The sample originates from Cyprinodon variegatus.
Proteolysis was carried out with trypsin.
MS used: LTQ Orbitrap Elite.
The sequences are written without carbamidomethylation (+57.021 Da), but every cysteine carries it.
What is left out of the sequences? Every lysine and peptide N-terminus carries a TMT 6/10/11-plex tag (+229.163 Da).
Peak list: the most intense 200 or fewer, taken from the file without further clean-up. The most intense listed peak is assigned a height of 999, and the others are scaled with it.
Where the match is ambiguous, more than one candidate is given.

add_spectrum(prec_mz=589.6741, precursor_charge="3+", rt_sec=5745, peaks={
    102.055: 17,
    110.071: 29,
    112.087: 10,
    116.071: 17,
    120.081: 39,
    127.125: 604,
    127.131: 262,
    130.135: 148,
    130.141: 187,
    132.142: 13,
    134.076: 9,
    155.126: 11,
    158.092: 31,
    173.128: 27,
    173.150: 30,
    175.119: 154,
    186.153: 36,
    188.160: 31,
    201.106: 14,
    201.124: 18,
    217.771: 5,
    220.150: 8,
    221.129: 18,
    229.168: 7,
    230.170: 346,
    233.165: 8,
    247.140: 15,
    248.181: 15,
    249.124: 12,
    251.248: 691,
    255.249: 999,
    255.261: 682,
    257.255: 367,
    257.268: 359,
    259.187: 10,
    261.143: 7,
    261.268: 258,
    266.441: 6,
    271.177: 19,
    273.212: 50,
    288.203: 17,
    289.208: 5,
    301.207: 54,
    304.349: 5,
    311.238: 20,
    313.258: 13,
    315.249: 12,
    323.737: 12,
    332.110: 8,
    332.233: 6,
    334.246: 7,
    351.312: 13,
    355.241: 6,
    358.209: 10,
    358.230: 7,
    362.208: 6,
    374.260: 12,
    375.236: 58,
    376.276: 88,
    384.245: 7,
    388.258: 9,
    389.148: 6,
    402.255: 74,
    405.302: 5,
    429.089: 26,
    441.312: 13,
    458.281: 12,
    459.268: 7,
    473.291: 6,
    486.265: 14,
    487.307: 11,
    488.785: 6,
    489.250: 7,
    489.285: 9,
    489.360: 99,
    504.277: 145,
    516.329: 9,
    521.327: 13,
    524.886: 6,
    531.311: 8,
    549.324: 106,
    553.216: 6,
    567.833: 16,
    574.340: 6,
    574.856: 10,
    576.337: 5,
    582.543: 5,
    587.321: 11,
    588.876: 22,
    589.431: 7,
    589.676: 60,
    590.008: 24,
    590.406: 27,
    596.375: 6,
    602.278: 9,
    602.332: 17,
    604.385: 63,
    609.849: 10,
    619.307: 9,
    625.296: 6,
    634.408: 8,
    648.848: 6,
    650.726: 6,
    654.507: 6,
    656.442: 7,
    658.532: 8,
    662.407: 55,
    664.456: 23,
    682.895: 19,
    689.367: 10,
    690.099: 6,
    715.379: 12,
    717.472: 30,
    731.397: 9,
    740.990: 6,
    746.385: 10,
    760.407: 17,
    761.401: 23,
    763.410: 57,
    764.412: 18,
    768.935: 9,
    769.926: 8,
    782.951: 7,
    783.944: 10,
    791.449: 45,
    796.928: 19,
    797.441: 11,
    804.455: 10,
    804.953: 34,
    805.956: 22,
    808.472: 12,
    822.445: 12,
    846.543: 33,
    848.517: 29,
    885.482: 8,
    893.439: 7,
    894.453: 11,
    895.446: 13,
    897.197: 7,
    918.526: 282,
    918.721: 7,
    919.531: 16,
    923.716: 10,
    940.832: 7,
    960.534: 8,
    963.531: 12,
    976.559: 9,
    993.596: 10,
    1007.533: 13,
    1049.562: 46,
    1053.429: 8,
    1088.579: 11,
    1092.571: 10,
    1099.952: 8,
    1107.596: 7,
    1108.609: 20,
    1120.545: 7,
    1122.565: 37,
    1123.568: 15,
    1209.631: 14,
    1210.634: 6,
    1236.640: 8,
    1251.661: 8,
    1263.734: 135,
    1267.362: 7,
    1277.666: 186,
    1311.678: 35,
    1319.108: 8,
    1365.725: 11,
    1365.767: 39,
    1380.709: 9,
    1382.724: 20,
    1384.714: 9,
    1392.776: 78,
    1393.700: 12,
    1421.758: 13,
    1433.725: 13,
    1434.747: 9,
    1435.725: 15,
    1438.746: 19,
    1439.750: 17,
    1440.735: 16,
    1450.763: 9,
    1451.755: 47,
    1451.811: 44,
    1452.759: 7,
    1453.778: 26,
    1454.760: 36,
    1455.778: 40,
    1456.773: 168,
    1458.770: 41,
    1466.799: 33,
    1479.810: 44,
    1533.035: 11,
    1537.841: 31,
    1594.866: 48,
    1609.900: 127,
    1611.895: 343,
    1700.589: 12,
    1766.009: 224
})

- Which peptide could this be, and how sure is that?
  ATFLEKDESIR
Chance of being right: 0.99

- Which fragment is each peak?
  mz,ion
102.055,imm E
112.087,imm R-NH3
120.081,imm F
127.125,tag reporter
127.131,tag reporter
130.135,tag reporter
130.141,tag reporter
158.092,y1-NH3
175.119,y1
230.170,whole tag
271.177,y2-NH3
273.212,a1
288.203,y2
289.208,y2 13C
301.207,b1
358.209,y3-NH3
374.260,a2
375.236,y3
384.245,b2-H2O
402.255,b2
486.265,y4-H2O
488.785,y6++
504.277,y4
521.327,a3
531.311,b3-H2O
549.324,b3
574.856,b6++
589.676,prec+++
590.008,prec+++ 13C
602.278,y5-NH3
609.849,y8++
619.307,y5
662.407,b4
731.397,b9-H2O++
791.449,b5
976.559,y6
1088.579,y7-NH3
1263.734,b7
1365.767,y9
1392.776,b8
1451.811,a9
1466.799,y10
1479.810,b9
Probably mixed in: LDEQVAAAHLDK, charge 3, m/z 590.01; its peaks: y1 376.276, b2 458.281, b3 587.321, y3 604.385, b4 715.379, b6 885.482